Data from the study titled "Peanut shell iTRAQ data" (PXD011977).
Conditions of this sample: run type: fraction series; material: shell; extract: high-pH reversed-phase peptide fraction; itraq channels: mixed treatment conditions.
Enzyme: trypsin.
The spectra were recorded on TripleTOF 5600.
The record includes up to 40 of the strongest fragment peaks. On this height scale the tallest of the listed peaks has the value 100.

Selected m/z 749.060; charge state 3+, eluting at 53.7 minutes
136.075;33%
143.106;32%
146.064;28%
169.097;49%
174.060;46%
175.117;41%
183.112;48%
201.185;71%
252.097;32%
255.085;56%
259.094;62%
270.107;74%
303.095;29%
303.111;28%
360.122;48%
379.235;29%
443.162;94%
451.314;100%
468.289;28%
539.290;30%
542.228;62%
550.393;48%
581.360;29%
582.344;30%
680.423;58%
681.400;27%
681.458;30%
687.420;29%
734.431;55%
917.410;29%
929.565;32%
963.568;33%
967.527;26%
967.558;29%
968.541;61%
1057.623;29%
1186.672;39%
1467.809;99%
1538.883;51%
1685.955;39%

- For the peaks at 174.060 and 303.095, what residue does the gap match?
  Measured gap 129.035 versus residue mass 129.043: a match to glutamate (E).

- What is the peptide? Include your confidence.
  (ac)-MEGTVFAPALEQLEHVK(itraq8) [99%]

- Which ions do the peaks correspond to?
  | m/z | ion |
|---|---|
| 451.31 | y1 |
| 443.16 | b4-H2O |
| 542.23 | b5-H2O |
| 734.43 | y10++ |
| 1538.88 | y11 |
| 550.39 | y2 |
| 360.12 | b3 |
| 174.06 | b1 |
| 1186.67 | y7 |
| 1685.96 | y12 |
| 929.57 | y5 |
| 303.10 | b2 |
| 1057.62 | y6 |
| 146.06 | a1 |